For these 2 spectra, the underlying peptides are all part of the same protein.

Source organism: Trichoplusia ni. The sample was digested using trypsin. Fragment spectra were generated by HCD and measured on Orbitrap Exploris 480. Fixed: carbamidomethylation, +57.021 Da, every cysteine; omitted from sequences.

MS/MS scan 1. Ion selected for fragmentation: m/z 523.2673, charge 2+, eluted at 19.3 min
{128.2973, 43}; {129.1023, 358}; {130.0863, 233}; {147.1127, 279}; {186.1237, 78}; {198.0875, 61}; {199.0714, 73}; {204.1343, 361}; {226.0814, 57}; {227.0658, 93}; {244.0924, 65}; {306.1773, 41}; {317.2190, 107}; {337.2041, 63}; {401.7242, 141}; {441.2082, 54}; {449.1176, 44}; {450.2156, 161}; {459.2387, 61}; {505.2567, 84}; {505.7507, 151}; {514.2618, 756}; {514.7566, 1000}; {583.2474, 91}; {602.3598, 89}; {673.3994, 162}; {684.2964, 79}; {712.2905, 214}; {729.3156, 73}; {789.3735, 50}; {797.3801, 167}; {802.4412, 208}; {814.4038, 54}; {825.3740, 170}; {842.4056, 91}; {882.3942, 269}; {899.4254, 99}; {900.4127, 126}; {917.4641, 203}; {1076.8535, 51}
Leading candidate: QDEARELGK (confidence 0.99)
Peak assignments:
y1 147.11
y2 204.13
y3 317.22
y5 602.36
y6 673.40
y6++ 337.20
y7 802.44
y7++ 401.72
y8 917.46
y8++ 459.24
b2 244.09
b6 729.32
b7 842.41
b8 899.43
b8++ 450.22
y1-H2O 129.10
y1-NH3 130.09
y2-H2O 186.12
b2-H2O 226.08
b2-NH3 227.07
b5-NH3 583.25
b6-NH3 712.29
b7-NH3 825.37
b8-NH3 882.39
b8-H2O++ 441.21
a7 814.40
precursor-H2O++ 514.26
precursor-NH3++ 514.76

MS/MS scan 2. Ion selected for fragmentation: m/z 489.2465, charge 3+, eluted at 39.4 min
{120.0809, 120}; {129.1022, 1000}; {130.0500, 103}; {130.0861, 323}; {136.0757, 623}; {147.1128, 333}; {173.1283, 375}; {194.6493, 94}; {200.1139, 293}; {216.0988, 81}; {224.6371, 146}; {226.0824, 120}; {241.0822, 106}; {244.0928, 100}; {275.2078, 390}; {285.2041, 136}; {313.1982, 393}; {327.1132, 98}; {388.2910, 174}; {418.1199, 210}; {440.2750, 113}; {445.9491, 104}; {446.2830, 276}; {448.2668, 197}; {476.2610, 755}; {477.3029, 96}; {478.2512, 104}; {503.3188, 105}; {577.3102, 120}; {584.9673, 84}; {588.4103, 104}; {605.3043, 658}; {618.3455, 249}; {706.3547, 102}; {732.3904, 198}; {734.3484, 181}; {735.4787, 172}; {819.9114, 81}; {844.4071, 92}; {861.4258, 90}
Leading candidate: [Carbamyl]-RLYEENDDLKK (confidence 0.90)
Peak assignments:
y1 147.11
y2 275.21
y3 388.29
y3++ 194.65
y4 503.32
y5 618.35
y6 732.39
y7 861.43
b1 200.11
b2 313.20
b3 476.26
b4 605.30
b5 734.35
y1-H2O 129.10
y1-NH3 130.09
y7-NH3 844.41
a2 285.20
a3 448.27
a4 577.31
a5 706.35
internal EN-CO 216.10
internal EN-H2O 226.08
internal EN 244.09
imm(Y) 136.08

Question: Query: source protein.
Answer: Lamin-C-like (LOC113501742, A0A7E5WDM1).

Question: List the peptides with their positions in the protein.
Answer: RLYEENDDLKK (133-143), QDEARELGK (184-192).

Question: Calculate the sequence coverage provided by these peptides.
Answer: 20 of 614 residues (3%).